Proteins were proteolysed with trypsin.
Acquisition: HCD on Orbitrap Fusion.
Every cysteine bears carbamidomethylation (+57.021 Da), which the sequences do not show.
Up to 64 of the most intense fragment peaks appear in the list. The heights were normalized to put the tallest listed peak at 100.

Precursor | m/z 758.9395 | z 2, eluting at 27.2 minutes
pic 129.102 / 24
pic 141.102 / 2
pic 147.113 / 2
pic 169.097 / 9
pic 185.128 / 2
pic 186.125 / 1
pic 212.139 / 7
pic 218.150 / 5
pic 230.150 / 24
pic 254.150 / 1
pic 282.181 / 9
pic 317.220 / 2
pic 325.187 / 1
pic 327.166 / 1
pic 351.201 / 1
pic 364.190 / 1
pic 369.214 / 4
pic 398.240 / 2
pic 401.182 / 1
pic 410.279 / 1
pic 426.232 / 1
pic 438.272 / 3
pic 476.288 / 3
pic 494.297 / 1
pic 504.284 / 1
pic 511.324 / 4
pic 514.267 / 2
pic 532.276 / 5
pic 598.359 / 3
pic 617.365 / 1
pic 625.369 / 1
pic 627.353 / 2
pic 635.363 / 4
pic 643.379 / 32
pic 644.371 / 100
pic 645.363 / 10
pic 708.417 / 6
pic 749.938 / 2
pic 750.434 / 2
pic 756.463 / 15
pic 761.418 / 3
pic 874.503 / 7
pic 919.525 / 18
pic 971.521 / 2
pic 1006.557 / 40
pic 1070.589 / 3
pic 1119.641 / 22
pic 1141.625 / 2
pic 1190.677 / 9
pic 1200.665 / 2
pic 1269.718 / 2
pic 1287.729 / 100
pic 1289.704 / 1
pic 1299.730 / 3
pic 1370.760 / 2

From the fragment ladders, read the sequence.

The precursor at m/z 758.9395 with charge 2+ has a neutral mass of 1515.864 Da.

y ions read from the C-terminal end; the starting point is water plus a proton (19.018):
y1 147.113: +128.095 = K
y2 218.150: +71.037 = A
y3 317.220: +99.070 = V
y? 643.379: +326.159 = unidentified residues
y? 756.463: +113.084 = L/I
y? 919.525: +163.062 = Y
y? 1006.557: +87.032 = S
y? 1119.641: +113.084 = L/I
y? 1190.677: +71.036 = A
y? 1287.729: +97.052 = P
Interval from the last y ion to the full peptide (MH+): 229.14 = perhaps K + T (order unknown)

From the N-terminus, the b series, with one proton (1.007) as its origin:
b2 230.150: +229.143 = perhaps K + T (order unknown)
b4 398.240: +168.090 = perhaps A + P (order unknown)
b5 511.324: +113.084 = L/I
b6 598.359: +87.035 = S
b7 761.418: +163.059 = Y
b8 874.503: +113.085 = L/I
b? 1200.665: +326.162 = unidentified residues
b? 1299.730: +99.065 = V
b? 1370.760: +71.030 = A
From the last b ion to the whole peptide (MH+, less water): 128.10 = K

Result: [229.143]PALSYL[326.162]VAK, incomplete where a mass is shown. L stands for leucine or isoleucine, which have the same mass.

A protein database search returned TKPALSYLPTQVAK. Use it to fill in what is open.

229.143: TK, 229.143 by calculation
326.162: PTQ, 326.159 by calculation
Calculated mass 1515.866 Da; observed 1515.864 Da.

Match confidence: confident, 99%
Fragment assignments:
- y1-H2O, 129.10
- internal PA-CO, 141.10
- y1, 147.11
- internal PA, 169.10
- internal AL, 185.13
- b2-H2O, 212.14
- y2, 218.15
- b2, 230.15
- internal PAL, 282.18
- y3, 317.22
- internal PTQ, 327.17
- internal LSY, 364.19
- internal PALS, 369.21
- b4, 398.24
- internal KPAL, 410.28
- internal PTQV, 426.23
- b5-NH3, 494.30
- b5, 511.32
- internal PALSY, 532.28
- b6, 598.36
- y6-H2O, 625.37
- y12-H2O 2+, 635.36
- y6, 643.38
- y12 2+, 644.37
- internal PALSYL, 645.36
- y13 2+, 708.42
- precursor-H2O 2+, 749.94
- precursor-NH3 2+, 750.43
- y7, 756.46
- b7, 761.42
- b8, 874.50
- y8, 919.53
- y9, 1006.56
- y10, 1119.64
- y11, 1190.68
- b11, 1200.67
- y12-H2O, 1269.72
- y12, 1287.73
- b12, 1299.73
- b13, 1370.76